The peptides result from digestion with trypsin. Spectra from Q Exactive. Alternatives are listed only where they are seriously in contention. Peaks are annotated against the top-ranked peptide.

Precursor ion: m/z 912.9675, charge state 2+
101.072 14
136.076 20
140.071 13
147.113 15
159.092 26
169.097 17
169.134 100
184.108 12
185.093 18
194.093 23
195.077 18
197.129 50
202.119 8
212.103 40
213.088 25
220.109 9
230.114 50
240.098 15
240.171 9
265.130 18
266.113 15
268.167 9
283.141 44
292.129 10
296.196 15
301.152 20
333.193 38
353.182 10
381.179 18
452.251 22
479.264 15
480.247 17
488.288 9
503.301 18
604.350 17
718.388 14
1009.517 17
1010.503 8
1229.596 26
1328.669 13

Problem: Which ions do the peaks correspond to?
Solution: int. PV-CO (169.13); b(2) (230.11); int. PV (197.13); b(3)-H2O (283.14); b(2)-H2O (212.10); y(2) (333.19); y(10) (1229.60); immonium W (159.09); b(2)-NH3 (213.09); immonium Y (136.08); b(3) (301.15); b(4)-NH3 (381.18); y(4) (503.30); y(5) (604.35); b(5)-NH3 (480.25); int. AP (169.10); y(8) (1009.52); int. PVV (296.20); y(1) (147.11); b(5)-H2O (479.26); y(6) (718.39); a(1) (101.07); y(11) (1328.67); int. YQ (292.13); int. APV (268.17); a(2) (202.12)

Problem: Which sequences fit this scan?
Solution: QTAPVVGYYQNTGIWK
Probability: 99%

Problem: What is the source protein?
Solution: Adenylate kinase (adk-1, Q9HE76), residues 219 to 234.

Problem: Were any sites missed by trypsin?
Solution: None.